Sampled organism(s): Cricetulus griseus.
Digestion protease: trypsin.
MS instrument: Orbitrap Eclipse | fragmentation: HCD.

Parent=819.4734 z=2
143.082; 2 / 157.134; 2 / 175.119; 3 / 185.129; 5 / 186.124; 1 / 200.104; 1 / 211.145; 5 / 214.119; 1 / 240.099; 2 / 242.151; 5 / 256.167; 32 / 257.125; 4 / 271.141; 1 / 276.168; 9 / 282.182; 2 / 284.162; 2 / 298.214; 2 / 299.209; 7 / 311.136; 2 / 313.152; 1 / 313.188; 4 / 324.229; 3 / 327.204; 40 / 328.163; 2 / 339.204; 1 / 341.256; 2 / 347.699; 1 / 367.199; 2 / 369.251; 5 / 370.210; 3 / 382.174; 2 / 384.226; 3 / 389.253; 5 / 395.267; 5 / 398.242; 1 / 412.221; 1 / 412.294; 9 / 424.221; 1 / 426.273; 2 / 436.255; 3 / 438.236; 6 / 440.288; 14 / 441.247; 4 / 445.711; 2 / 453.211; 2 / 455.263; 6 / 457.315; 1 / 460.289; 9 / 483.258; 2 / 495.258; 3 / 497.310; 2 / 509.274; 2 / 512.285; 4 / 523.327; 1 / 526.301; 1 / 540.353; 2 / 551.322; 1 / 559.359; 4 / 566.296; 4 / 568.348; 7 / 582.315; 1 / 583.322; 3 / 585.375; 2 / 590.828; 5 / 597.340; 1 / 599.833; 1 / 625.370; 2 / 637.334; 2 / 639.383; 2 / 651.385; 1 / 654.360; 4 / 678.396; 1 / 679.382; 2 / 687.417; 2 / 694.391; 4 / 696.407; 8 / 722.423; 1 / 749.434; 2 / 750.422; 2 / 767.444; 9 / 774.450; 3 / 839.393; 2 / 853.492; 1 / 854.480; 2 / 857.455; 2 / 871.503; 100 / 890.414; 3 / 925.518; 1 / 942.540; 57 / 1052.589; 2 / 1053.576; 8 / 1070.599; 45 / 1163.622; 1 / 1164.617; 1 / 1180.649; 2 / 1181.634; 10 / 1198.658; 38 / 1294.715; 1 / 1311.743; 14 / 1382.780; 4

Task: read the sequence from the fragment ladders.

Precursor m/z 819.4734 at 2+ works out to 1636.932 Da neutral mass.

y-ion series, C-terminus onward, starting at 19.018 (water plus a proton):
y1 175.119: +156.101 = R
y2 276.168: +101.049 = T
y3 389.253: +113.085 = L/I
y4 460.289: +71.036 = A
y5 559.359: +99.070 = V
y6 687.417: +128.058 = Q
y7 774.450: +87.033 = S
y8 871.503: +97.053 = P
y9 942.540: +71.037 = A
y10 1070.599: +128.059 = Q
y11 1198.658: +128.059 = Q
y12 1311.743: +113.085 = L/I
y13 1382.780: +71.037 = A
Mass difference, last y ion to MH+: 255.16 = maybe R + V; order not shown

In the b series, reading runs from the N-terminus and begins at a proton (1.007):
b2 143.082: +142.075 = a gap consistent with A + A
b3 256.167: +113.085 = L/I
b4 327.204: +71.037 = A
b5 440.288: +113.084 = L/I
b6 568.348: +128.060 = Q
b7 696.407: +128.059 = Q
b8 767.444: +71.037 = A

The steps fix [gap 142.075]LALQQAPSQVALTR, where a mass stands for residues that they leave open. I and L are not distinguished.

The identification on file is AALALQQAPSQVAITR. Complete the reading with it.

142.075 Da is AA, whose residues add up to 142.074.
The peptide's calculated mass is 1636.926 Da.

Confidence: confident
Annotation:
  143.082 b2
  157.134 int. AL-CO
  175.119 y1
  185.129 int. AL
  200.104 int. QA
  242.151 int. LQ
  256.167 b3
  257.125 int. QQ
  276.168 y2
  298.214 int. LAL
  299.209 a4
  313.152 int. PSQ
  313.188 int. ALQ
  327.204 b4
  328.163 int. QQA
  369.251 int. ALAL
  370.210 int. LQQ
  389.253 y3
  412.221 int. PSQV
  412.294 a5
  426.273 int. LALQ
  436.255 y8++
  440.288 b5
  441.247 int. ALQQ
  460.289 y4
  483.258 int. PSQVA
  540.353 a6
  551.322 b6-NH3
  559.359 y5
  568.348 b6
  590.828 y11-H2O++
  599.833 y11++
  678.396 b7-H2O
  679.382 b7-NH3
  687.417 y6
  696.407 b7
  749.434 b8-H2O
  750.422 b8-NH3
  767.444 b8
  774.450 y7
  853.492 y8-H2O
  854.480 y8-NH3
  871.503 y8
  925.518 y9-NH3
  942.540 y9
  1052.589 y10-H2O
  1053.576 y10-NH3
  1070.599 y10
  1180.649 y11-H2O
  1181.634 y11-NH3
  1198.658 y11
  1294.715 y12-NH3
  1311.743 y12
  1382.780 y13